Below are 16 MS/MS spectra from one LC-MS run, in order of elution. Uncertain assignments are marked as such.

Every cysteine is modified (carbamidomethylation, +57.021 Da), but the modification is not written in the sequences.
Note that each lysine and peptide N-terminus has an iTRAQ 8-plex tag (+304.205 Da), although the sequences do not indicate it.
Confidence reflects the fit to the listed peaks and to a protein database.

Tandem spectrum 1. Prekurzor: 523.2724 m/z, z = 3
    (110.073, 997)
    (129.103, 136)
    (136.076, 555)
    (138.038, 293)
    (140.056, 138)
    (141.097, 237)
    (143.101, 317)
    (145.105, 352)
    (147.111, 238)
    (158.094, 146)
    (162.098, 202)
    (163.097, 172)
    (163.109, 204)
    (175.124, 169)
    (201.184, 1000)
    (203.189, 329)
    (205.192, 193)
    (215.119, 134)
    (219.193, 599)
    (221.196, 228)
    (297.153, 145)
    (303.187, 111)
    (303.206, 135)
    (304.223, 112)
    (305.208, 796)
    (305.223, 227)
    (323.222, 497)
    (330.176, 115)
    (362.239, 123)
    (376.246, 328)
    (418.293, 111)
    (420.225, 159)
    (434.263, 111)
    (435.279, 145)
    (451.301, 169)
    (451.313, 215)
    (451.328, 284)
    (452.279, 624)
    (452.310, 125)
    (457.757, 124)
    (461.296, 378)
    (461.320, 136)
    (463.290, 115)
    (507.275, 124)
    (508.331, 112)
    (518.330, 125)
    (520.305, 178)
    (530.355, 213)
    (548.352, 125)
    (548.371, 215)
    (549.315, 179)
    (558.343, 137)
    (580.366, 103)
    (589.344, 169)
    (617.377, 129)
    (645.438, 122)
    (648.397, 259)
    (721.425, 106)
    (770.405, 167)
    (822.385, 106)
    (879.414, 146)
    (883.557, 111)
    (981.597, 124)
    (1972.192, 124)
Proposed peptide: unidentified

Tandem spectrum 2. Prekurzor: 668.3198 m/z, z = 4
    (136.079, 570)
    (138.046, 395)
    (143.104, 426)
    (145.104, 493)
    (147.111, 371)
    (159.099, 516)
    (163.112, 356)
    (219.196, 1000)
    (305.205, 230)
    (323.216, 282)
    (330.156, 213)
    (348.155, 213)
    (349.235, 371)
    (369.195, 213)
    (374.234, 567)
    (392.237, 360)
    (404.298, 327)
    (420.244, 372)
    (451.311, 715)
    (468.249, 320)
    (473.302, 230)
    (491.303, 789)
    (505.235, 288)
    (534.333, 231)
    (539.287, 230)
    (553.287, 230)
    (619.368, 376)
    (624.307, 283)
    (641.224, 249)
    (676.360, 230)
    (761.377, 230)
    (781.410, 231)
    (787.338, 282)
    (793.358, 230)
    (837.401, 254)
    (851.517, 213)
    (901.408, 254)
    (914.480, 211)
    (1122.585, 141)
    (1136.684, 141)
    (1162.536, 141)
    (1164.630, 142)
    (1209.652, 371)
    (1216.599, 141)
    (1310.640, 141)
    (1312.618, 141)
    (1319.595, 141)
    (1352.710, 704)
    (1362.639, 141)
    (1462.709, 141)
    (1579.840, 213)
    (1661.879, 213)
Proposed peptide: no confident match

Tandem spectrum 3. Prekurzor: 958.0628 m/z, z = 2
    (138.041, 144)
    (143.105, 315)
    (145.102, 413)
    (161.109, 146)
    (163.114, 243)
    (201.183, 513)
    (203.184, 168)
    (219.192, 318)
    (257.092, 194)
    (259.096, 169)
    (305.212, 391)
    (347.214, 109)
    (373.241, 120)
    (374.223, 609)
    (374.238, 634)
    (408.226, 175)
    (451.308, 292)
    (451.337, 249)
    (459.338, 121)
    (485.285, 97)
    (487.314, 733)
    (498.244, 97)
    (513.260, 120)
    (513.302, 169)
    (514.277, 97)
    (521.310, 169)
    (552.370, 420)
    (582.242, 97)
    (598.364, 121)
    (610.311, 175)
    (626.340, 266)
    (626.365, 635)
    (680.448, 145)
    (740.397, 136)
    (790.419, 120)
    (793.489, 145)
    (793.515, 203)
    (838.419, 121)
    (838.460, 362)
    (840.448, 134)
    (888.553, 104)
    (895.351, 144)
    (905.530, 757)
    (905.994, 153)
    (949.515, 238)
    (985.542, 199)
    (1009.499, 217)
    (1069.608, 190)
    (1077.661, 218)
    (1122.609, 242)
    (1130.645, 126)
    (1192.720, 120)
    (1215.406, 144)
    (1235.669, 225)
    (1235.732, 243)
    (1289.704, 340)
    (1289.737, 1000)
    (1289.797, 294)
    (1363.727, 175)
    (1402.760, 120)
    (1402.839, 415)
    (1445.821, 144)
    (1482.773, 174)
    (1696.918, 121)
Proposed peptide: unidentified

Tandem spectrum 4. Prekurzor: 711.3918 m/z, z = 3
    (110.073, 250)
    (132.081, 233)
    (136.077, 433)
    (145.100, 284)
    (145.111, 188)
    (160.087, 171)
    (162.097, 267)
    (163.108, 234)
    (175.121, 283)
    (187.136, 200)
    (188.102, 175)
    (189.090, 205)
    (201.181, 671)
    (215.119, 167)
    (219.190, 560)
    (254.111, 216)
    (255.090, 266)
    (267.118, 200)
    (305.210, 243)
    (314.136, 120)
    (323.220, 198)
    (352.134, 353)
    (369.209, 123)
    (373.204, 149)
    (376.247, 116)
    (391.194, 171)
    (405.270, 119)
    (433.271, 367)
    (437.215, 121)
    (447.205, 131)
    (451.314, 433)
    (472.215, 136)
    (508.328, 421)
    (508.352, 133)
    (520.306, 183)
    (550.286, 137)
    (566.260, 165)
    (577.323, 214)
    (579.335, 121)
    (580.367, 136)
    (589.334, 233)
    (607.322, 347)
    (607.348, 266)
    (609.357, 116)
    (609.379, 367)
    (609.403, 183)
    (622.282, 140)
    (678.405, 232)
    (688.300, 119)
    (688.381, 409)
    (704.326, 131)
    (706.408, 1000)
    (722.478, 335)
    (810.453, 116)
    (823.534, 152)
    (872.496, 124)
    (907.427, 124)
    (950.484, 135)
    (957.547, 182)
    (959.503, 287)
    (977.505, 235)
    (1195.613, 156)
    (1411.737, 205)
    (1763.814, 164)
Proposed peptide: QSSVPSSFANTLTGK (near certain, 98%)
Explained intensity: 32%
Bonds covered: 9 of 14
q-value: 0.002
Order not shown by the fragments: S3-V4, P5-S7, F8-A9, T13-G14
Labelled peaks: whole tag = 305.21, a1 = 405.27, b1 = 433.27, y1 = 451.31, b2 = 520.31, a3 = 579.34, b3-18 = 589.33, y3 = 609.38, a4 = 678.41, b4-18 = 688.38, b4 = 706.41, y4 = 722.48, y5 = 823.53, b7-18 = 959.50, b7 = 977.51, b9 = 1195.61

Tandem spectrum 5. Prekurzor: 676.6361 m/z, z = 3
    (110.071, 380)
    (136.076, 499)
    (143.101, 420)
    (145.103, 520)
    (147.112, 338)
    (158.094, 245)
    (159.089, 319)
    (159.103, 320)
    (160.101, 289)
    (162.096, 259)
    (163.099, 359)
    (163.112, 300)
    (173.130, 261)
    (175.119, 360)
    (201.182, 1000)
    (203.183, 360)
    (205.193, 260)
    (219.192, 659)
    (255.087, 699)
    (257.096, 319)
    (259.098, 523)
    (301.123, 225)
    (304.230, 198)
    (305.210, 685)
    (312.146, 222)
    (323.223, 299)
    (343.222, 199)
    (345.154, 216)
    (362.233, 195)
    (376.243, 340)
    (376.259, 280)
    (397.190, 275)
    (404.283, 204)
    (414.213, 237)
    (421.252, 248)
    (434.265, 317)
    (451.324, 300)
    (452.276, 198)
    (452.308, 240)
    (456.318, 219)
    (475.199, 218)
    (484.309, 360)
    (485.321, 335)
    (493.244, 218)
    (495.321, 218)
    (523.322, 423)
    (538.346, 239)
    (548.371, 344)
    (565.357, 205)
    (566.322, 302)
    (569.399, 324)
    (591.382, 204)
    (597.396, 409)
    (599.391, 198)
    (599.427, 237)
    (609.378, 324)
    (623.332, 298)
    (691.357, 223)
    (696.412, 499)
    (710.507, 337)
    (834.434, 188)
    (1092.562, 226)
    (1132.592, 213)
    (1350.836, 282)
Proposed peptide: no confident match

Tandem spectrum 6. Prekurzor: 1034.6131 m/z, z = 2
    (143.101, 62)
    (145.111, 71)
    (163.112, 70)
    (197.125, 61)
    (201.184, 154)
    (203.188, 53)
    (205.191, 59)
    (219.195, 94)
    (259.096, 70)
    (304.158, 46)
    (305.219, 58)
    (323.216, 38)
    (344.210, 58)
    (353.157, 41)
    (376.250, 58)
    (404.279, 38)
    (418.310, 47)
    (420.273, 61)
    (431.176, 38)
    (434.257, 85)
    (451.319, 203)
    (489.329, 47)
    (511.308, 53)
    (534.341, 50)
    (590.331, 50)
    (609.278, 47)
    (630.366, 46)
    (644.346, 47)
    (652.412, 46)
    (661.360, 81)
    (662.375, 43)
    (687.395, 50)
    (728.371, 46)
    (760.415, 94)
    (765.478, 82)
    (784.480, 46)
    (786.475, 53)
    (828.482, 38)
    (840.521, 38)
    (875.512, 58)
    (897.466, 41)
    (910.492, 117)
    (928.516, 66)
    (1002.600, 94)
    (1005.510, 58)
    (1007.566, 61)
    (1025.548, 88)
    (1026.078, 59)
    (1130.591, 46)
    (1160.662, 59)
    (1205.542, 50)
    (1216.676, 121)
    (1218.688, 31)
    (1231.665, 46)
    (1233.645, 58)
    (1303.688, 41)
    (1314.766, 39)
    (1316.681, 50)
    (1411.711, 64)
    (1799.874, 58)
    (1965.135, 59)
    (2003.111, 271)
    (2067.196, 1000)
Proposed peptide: no reliable match

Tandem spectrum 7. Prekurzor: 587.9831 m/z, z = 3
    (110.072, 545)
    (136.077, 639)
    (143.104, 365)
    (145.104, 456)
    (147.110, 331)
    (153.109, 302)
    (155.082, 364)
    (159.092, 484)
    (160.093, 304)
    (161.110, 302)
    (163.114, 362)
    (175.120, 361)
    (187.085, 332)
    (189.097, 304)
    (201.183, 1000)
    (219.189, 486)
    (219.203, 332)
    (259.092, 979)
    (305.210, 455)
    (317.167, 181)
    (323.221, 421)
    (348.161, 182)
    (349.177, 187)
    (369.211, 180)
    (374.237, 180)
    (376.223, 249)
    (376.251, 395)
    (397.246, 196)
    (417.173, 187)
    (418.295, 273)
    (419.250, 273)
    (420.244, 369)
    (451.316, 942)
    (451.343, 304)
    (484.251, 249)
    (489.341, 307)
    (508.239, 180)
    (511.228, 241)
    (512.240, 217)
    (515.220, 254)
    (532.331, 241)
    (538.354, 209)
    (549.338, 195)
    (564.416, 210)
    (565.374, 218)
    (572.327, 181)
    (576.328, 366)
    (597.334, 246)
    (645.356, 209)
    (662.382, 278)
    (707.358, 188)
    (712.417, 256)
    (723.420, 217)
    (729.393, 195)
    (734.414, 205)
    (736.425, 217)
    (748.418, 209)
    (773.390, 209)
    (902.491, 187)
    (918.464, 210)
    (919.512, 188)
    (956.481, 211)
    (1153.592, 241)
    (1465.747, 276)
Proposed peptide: none found

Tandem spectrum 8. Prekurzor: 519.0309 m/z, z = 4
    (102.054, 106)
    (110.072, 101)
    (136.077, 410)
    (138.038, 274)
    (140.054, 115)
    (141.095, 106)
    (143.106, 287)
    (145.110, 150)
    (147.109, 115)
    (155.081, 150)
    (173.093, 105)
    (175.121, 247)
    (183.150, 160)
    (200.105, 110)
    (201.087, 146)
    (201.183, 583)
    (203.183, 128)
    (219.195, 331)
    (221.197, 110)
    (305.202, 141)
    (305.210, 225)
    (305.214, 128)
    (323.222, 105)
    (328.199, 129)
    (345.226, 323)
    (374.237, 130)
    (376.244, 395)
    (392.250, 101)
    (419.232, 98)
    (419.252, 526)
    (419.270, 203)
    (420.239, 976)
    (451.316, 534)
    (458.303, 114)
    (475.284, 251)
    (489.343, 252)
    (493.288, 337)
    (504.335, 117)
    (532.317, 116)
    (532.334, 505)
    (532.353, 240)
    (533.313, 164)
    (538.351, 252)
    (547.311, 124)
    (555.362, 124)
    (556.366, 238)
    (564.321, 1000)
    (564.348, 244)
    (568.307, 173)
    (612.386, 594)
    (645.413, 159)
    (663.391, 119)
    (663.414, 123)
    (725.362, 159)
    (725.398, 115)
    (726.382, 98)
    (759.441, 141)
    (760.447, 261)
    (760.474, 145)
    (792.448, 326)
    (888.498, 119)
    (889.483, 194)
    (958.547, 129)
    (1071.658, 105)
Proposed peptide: no peptide assigned

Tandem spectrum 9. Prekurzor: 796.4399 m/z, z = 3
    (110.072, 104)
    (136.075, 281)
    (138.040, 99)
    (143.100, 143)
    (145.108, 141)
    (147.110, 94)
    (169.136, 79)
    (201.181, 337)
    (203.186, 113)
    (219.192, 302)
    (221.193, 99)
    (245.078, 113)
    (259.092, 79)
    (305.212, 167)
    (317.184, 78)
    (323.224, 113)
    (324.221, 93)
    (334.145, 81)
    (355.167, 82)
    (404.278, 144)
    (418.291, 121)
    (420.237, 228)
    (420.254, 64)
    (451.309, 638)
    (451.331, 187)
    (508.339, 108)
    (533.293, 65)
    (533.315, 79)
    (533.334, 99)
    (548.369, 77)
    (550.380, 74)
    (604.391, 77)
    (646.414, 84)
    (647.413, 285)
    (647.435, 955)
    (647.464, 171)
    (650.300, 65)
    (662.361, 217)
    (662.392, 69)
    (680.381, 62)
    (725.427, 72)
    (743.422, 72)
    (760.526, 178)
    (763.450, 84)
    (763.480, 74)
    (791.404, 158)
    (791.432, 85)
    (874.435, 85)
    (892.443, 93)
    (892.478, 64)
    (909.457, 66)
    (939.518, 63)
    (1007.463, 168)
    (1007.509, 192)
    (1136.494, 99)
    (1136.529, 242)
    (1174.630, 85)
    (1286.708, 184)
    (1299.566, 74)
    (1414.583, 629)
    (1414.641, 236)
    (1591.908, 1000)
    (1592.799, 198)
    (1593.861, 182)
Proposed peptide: no peptide assigned

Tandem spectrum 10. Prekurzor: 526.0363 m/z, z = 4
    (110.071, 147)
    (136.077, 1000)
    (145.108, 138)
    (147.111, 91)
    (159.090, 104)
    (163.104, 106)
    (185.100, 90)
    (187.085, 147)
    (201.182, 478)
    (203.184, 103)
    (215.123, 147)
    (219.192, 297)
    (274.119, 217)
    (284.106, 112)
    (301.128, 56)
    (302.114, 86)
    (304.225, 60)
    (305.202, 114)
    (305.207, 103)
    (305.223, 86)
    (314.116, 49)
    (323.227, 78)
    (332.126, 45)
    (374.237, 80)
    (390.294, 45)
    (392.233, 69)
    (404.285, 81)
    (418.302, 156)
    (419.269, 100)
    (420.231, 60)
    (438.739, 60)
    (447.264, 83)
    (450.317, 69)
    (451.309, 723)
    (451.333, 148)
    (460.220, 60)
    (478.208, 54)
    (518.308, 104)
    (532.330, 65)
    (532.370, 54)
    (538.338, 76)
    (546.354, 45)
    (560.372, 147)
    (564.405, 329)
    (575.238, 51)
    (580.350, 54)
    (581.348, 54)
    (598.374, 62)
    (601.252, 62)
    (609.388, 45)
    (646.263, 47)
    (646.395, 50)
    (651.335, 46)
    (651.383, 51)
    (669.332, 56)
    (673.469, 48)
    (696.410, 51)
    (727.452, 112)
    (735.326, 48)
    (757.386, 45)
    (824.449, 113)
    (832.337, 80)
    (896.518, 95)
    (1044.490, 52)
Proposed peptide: IMDEGAAASALASSAK (toss-up, 40%); or NRNSAETQLSSSAK (long shot, 5%)
More than one peptide fits the precursor and some of the fragments.
Labelled peaks for the leading candidate: y3^2 = 305.20, a1 = 390.29, b1 = 418.30, y3 = 609.39, y4 = 696.41

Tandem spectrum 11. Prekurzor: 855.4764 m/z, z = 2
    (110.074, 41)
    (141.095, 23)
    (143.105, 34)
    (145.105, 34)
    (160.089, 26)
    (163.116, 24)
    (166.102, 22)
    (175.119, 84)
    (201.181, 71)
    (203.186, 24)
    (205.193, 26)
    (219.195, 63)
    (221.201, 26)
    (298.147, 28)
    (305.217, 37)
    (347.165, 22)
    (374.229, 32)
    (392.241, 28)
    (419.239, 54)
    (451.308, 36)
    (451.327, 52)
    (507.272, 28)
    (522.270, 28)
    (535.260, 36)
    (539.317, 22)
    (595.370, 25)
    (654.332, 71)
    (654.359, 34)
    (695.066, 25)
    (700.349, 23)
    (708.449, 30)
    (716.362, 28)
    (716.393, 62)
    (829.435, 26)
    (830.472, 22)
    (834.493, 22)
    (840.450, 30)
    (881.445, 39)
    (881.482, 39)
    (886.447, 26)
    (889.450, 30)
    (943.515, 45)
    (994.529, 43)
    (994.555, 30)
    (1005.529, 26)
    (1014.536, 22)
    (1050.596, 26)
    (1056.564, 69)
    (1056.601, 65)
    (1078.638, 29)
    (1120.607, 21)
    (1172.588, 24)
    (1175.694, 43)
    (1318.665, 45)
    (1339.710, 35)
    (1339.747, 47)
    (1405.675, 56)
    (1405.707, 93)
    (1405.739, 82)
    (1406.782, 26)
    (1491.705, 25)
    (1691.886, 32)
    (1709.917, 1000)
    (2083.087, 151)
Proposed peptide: SFDLNLPAEMIR (very likely, 85%)
Explained intensity: 46%
Bonds covered: 8 of 11
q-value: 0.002
Order not shown by the fragments: P7-E9, M10-I11
Labelled peaks: y1 = 175.12, b1 = 392.24, y3 = 419.24, b2 = 539.32, b3 = 654.33, y6 = 716.36, b5 = 881.48, y8 = 943.52, b6 = 994.56, y9 = 1056.60, y11 = 1318.67, b10-17 = 1405.71, precursor = 1709.92

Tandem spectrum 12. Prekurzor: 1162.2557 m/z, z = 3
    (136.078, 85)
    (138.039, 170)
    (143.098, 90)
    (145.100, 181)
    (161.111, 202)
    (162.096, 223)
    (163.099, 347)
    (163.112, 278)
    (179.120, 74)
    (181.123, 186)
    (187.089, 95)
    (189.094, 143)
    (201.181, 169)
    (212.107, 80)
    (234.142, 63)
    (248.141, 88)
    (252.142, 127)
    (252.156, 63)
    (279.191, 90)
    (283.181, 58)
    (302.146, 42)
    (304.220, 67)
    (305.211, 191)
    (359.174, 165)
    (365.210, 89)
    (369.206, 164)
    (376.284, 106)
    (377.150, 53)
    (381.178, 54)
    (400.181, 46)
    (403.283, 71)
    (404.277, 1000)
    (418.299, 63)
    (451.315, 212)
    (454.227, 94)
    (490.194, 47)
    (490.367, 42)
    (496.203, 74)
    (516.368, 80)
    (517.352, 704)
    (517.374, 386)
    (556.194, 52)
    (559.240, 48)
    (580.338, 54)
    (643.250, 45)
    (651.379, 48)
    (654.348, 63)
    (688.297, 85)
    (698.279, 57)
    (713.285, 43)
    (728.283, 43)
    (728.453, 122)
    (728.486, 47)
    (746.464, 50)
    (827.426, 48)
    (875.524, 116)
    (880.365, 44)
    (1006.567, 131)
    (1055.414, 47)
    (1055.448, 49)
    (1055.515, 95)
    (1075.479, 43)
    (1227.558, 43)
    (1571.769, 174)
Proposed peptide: unassigned

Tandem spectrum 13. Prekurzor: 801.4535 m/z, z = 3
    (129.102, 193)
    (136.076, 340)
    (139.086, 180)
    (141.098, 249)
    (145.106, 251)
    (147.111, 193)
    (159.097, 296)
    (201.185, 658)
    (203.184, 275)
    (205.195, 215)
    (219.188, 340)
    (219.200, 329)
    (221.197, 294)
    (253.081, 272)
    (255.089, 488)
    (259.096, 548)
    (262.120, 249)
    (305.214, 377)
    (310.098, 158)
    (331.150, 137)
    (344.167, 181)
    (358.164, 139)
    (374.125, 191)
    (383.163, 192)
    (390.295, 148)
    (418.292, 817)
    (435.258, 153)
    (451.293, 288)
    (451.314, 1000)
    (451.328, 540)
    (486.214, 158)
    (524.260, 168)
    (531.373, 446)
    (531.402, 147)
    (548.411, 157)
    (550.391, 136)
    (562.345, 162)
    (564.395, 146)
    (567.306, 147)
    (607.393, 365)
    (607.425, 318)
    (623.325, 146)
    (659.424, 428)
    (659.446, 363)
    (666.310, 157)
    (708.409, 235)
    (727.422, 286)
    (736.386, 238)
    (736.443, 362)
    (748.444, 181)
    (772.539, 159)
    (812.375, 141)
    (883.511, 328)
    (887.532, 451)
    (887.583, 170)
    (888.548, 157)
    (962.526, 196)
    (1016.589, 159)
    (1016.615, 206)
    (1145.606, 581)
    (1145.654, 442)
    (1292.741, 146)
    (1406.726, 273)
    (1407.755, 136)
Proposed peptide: LLQIDEEFNIFEGVK (near certain, 99%)
Explained intensity: 31%
Bonds covered: 13 of 14
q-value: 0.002
Order not shown by the fragments: F8-N9
Labelled peaks: a1 = 390.30, b1 = 418.29, y1 = 451.31, internal QIDE = 486.21, b2 = 531.37, y2 = 550.39, y3 = 607.39, b3 = 659.45, y4 = 736.44, b4 = 772.54, y5 = 883.51, b5 = 887.53, b6 = 1016.59, b7 = 1145.65, b9 = 1406.73

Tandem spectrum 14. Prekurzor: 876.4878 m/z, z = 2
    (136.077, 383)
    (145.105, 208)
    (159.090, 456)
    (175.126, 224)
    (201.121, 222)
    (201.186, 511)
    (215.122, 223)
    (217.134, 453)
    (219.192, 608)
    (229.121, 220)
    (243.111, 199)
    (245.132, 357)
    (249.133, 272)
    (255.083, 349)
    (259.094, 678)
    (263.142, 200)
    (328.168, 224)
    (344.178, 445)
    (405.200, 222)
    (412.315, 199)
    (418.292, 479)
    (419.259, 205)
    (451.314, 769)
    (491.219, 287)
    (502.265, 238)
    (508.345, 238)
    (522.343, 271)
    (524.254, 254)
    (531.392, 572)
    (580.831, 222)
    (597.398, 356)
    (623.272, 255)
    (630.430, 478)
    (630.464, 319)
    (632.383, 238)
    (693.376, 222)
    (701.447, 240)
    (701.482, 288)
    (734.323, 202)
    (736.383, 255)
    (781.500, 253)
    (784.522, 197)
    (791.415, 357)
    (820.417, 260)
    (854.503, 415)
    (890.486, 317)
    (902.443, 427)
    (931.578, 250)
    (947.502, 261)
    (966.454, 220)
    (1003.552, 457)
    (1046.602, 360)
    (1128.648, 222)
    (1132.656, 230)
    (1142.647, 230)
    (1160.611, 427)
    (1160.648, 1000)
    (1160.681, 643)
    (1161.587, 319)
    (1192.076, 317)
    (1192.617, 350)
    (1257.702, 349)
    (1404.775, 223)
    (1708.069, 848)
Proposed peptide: no peptide assigned

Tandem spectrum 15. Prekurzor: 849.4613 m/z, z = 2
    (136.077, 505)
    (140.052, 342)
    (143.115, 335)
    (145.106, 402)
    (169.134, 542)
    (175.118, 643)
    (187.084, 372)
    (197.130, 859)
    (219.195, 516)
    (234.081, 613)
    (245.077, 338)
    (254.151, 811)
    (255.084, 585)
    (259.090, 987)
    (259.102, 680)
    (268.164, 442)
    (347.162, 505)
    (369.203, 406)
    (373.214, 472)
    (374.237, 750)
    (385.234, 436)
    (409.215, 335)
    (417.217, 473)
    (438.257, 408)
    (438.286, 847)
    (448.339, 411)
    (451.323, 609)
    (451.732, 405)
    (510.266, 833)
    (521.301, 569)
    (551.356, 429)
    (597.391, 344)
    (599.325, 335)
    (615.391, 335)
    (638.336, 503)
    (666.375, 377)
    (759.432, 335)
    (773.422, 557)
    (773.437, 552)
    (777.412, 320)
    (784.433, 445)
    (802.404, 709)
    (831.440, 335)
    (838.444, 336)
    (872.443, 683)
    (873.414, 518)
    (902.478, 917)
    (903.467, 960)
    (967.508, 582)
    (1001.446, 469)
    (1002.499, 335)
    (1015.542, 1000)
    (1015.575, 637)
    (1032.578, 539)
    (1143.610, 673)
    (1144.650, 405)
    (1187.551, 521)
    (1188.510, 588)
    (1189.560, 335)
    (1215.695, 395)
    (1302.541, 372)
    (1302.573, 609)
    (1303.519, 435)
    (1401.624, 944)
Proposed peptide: unassigned

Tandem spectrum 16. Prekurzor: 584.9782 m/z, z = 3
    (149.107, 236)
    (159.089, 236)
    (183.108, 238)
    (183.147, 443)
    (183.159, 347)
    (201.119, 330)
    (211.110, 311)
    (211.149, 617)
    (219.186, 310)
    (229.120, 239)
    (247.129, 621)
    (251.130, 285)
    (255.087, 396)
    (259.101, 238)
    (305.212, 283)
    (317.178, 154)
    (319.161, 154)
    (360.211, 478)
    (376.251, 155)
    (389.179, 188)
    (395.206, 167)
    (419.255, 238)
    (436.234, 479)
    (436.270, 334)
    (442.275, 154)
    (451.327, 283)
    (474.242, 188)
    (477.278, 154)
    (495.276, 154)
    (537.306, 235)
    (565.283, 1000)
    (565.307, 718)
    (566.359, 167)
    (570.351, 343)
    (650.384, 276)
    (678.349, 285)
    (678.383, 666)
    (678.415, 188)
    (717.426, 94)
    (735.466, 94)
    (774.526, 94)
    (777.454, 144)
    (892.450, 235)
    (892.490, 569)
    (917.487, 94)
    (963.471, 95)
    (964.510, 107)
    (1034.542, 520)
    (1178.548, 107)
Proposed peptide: unknown

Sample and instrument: The sample under study is from Arachis hypogaea. Sample conditions: run type: fraction series; material: shell; extract: high-pH reversed-phase peptide fraction; itraq channels: mixed treatment conditions. The protease here was trypsin. Instrument used: TripleTOF 5600.